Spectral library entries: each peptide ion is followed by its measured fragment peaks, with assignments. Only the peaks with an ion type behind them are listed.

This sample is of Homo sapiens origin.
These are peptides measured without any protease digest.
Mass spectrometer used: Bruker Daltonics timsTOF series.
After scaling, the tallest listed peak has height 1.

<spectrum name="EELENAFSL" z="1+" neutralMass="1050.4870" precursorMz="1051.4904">
<MZ>366.196 372.171 428.208 483.204 501.214 551.271 615.255 658.294 662.308 668.282 669.274 680.326 686.292 816.337 833.366 903.376 920.394 1033.466</MZ>
<height>0.06 0.09 0.07 0.12 0.09 0.13 0.13 0.21 0.06 0.71 0.31 0.10 1.00 0.25 0.45 0.11 0.13 0.17</height>
<label>"y3" "b3" "int(LENA)" "b4-18" "b4" "y5" "b5" "a6" "y6-18" "b6-18" "b6-17" "y6" "b6" "b7-17" "b7" "b8-17" "b8" "prec-18"</label>
</spectrum>
Confidence in the match: high

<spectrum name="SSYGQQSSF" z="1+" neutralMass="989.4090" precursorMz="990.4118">
<MZ>349.145 450.191 468.202 506.184 523.209 578.250 579.241 596.263 636.261 651.266 720.292 738.294 799.317 807.310 816.349 825.331 972.391</MZ>
<height>0.14 0.27 0.28 0.33 0.63 0.10 0.15 0.08 0.21 1.00 0.22 0.56 0.09 0.15 0.46 0.27 0.28</height>
<label>"int(YGQ)" "y4-18" "y4" "b5-17" "b5" "y5-18" "y5-17" "y5" "y6-17" "b6" "b7-18" "b7" "y7-17" "b8-18" "y7" "b8" "prec-18"</label>
</spectrum>
Confidence in the match: high